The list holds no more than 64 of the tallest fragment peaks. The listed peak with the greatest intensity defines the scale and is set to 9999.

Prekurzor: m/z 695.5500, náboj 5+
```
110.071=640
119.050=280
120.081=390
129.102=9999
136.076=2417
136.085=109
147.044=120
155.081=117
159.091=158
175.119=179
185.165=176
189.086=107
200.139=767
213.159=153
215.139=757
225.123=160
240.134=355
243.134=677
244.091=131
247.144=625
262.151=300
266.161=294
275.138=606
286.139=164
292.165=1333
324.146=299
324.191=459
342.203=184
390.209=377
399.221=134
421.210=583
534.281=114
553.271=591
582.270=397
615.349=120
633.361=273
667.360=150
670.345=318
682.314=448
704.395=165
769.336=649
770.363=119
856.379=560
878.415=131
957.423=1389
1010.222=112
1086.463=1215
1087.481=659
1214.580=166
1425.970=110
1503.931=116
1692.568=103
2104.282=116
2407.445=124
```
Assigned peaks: 110.071 (immonium H); 120.081 (immonium F); 136.076 (immonium Y); 159.091 (immonium W); 175.119 (y1+); 185.165 (int LV-CO); 189.086 (int TS); 200.139 (int AK); 213.159 (int LV); 215.139 (int EL-CO); 225.123 (int EL-H2O); 243.134 (int EL); 262.151 (y2+); 266.161 (int HK); 275.138 (b2-NH3+); 292.165 (b2+); 324.146 (int WH); 324.191 (int ELV-H2O); 342.203 (int ELV); 390.209 (y3+); 421.210 (b3+); 553.271 (y4+); 615.349 (b5-H2O+); 633.361 (b5+); 682.314 (y5+); 704.395 (b6+); 769.336 (y6+); 856.379 (y7+); 878.415 (y14++); 957.423 (y8+); 1086.463 (y9+)
Peptide: YKELVAKTSNLEN(deam)VKFAWHKETSSEYQSR - 50% / YKELVAKTSN(deam)LENVKFAWHKETSSEYQSR - 45%
Source protein: Histamine N-methyltransferase (HNMT, P50135)
Organism: Homo sapiens

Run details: Organism of origin: Homo sapiens. Protease: trypsin. How were the ions fragmented? By HCD.